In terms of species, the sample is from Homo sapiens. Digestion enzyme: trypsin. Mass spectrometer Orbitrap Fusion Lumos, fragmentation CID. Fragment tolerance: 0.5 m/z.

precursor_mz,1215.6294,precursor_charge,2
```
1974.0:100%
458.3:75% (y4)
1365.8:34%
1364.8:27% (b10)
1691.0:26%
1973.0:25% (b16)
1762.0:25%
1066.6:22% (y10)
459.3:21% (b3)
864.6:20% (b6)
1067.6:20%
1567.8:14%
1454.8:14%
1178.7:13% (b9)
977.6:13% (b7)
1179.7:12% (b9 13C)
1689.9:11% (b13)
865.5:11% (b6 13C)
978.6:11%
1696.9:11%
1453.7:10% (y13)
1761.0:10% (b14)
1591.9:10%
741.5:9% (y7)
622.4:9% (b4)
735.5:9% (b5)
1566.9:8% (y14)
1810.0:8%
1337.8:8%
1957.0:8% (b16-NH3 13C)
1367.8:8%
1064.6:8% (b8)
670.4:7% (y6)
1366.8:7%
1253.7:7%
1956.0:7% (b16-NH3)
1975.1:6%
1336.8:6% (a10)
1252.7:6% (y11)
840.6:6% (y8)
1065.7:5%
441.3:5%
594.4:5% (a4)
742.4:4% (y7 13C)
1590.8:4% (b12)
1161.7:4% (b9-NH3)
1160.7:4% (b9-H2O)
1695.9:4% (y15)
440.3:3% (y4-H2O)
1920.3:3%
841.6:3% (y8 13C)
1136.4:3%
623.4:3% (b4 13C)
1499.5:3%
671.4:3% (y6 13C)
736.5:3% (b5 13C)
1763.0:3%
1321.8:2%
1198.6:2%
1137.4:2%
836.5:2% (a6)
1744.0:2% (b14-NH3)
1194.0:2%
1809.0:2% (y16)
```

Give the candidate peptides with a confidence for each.
1. [TMT6plex]-ATGYLELSNWPEVAPDPSVR (confidence 99%)